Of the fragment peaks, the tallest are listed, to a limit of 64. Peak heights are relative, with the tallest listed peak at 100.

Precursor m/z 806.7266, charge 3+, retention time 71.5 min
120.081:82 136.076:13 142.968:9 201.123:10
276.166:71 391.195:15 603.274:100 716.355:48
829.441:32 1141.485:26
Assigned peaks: 276.166 [y2], 391.195 [y3], 603.274 [y5], 716.355 [y6], 829.441 [y7], 1141.485 [b11], 201.123 [internal-SL], 120.081 [immonium F]
Shortlist: {"TSGPEPQSLDEFTSLLIPDDTR": "good"}
Elemental formula: C104H164N26O40; Precursor mass error: -0.8 ppm; Intensity explained: 95%; Cleavages seen: 6 of 21; Observed mass: 2417.158 Da; Order taken from the database: T1-E11, F12-L15, P18-D19, T21-R22

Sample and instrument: Material from Mus musculus was analysed. Sample details: material: brain lysate; extract: RNA pulldown eluate (biotin elution). Digestion: trypsin. The instrument was Q Exactive HF.